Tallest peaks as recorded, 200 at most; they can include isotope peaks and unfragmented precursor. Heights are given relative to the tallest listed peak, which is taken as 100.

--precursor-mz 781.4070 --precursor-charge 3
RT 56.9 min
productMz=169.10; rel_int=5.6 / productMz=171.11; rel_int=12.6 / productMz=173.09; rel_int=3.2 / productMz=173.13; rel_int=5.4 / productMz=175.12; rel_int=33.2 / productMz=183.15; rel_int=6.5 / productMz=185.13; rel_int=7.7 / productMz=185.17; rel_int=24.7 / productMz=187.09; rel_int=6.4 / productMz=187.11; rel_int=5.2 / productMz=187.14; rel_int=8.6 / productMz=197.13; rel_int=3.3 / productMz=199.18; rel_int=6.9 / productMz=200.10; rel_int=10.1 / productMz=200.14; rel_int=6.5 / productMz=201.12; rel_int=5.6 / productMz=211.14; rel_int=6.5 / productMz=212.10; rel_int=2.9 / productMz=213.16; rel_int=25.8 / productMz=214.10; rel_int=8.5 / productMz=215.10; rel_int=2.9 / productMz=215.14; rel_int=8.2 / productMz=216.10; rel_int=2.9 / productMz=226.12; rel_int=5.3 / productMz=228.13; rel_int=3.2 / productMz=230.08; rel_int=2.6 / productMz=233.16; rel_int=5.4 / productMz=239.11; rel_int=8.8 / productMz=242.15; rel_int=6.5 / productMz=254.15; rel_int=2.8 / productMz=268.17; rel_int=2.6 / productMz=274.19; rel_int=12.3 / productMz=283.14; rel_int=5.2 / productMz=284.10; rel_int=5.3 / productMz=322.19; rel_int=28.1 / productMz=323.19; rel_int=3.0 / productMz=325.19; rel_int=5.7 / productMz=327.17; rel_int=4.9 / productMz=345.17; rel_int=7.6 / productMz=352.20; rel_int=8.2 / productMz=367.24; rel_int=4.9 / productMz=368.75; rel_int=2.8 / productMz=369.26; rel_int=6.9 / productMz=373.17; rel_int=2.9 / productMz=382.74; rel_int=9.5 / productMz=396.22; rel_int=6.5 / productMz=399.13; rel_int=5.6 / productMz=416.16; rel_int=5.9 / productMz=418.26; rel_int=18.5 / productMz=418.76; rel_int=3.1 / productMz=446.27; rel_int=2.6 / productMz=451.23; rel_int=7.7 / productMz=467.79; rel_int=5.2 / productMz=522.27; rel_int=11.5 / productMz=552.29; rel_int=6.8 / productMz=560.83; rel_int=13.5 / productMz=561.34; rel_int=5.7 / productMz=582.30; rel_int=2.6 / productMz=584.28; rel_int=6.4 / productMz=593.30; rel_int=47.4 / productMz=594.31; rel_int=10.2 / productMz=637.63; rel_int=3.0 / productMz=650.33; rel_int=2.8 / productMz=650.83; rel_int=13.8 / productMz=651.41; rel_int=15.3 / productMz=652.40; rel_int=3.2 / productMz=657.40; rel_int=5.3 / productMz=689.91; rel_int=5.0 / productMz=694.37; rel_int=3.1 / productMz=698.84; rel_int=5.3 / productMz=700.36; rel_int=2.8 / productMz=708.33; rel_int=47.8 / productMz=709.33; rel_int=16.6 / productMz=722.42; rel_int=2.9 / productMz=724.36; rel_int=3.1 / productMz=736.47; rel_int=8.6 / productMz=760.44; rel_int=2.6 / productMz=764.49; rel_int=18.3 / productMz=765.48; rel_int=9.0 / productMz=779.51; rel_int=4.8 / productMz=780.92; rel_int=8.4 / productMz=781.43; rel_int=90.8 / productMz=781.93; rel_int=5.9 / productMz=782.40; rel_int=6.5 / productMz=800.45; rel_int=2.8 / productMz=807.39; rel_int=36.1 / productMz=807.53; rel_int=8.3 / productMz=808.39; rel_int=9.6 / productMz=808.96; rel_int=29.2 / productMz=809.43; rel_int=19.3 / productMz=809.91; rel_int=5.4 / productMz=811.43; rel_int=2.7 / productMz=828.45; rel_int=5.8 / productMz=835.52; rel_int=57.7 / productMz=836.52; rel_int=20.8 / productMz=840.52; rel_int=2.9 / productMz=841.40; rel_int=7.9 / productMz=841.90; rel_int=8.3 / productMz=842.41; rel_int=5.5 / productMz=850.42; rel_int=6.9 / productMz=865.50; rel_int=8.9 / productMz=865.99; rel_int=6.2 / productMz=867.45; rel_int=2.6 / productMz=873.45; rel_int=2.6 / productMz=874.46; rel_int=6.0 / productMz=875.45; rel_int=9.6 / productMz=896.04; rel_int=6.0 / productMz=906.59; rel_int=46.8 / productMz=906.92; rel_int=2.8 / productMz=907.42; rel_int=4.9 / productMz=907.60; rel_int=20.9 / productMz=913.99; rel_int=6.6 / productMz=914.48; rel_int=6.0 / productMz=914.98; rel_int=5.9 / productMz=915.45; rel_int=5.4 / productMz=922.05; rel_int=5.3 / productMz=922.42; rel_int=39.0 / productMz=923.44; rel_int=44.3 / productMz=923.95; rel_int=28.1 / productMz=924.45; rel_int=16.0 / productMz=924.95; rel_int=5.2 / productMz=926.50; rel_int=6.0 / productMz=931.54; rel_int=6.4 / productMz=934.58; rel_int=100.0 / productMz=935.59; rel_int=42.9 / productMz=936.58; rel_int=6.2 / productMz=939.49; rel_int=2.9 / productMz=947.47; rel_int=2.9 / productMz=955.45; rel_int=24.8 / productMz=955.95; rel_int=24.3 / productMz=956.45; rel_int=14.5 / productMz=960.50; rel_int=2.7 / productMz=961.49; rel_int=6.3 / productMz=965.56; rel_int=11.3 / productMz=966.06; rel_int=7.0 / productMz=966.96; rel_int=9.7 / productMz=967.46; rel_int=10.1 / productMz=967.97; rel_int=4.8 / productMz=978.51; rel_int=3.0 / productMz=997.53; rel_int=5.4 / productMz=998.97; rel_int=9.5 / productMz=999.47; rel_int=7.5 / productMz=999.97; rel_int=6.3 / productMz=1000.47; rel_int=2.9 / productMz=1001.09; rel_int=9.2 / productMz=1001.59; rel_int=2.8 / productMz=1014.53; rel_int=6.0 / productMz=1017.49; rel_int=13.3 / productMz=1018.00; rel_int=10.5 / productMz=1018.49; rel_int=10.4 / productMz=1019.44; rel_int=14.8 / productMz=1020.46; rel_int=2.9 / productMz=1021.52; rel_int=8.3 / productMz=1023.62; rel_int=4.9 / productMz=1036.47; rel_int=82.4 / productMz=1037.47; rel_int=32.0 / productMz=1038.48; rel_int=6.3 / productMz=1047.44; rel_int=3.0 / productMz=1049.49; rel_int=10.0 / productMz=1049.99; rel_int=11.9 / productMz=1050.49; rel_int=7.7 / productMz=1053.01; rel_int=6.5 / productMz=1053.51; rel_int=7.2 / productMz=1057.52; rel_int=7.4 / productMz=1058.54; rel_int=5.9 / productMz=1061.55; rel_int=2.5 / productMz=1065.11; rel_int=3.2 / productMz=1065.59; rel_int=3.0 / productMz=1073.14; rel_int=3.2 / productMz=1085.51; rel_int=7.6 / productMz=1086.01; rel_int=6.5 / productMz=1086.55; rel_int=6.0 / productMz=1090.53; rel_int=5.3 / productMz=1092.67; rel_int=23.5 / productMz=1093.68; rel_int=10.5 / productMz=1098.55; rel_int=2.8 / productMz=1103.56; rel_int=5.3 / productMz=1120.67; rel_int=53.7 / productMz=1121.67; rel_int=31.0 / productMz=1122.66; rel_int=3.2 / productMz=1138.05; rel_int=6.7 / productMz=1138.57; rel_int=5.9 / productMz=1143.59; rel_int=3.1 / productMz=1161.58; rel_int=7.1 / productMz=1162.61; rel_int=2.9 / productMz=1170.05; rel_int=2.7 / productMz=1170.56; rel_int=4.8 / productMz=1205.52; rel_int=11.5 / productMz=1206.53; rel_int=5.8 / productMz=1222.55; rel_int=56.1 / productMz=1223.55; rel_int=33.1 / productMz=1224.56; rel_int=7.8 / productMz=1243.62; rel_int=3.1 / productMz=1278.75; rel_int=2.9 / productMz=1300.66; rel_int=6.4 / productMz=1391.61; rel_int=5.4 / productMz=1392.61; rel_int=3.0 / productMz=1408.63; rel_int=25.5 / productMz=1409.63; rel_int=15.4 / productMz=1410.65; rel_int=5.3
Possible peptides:
  VLRPGGAIAVWWNDVDAAEFR, probability 99%
Modifications: none | Elemental formula: C108H160N30O29 | Precursor mass error: +1.0 ppm | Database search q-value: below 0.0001 | Protein: Methyltransferase type 11 domain-containing protein (FRAAL0970, Q0RS29) | Location: 119-139 | Order not shown by the fragments: V1-L2, P4-A7
Peaks accounted for: {"175.12": "y1 +R", "322.19": "y2 +F", "451.23": "y3 +E", "226.12": "y3^2", "522.27": "y4 +A", "593.30": "y5 +A", "708.33": "y6 +D", "807.39": "y7 +V", "922.42": "y8 +D", "1036.47": "y9 +N", "1222.55": "y10 +W", "1408.63": "y11 +W", "213.16": "b2 +VL", "369.26": "b3 +R", "651.41": "b7", "764.49": "b8 +I", "382.74": "b8^2", "835.52": "b9 +A", "418.26": "b9^2", "934.58": "b10 +V", "467.79": "b10^2", "1120.67": "b11 +W", "560.83": "b11^2", "875.45": "b16^2", "1019.44": "y9-NH3", "1205.52": "y10-NH3", "1391.61": "y11-NH3", "809.43": "b15-NH3^2", "185.17": "a2", "906.59": "a10", "1092.67": "a11", "171.11": "int(AV)", "185.13": "int(AI)", "187.11": "int(DV-CO)", "212.10": "int(PGG)", "215.10": "int(DV)", "230.08": "int(ND)", "242.15": "int(GAI)", "283.14": "int(PGGA)", "345.17": "int(WW-CO)", "373.17": "int(WW)", "396.22": "int(PGGAI)", "416.16": "int(WND)", "323.19": "y2+i", "418.76": "b9^2+i", "561.34": "b11^2+i", "594.31": "y5+i", "652.40": "b7+i", "765.48": "b8+i", "808.39": "y7+i", "836.52": "b9+i", "907.60": "a10+i", "935.59": "b10+i", "1037.47": "y9+i", "1093.68": "a11+i", "1121.67": "b11+i", "1122.66": "b11+2i", "1206.53": "y10-NH3+i", "1223.55": "y10+i", "1224.56": "y10+2i", "1392.61": "y11-NH3+i", "1409.63": "y11+i", "1410.65": "y11+2i"}

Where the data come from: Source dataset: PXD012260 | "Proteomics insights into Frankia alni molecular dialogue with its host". Organism(s): Frankia alni ACN14a. Sample conditions: strain: ACN14a. For digestion, trypsin was used. Spectra from Q Exactive.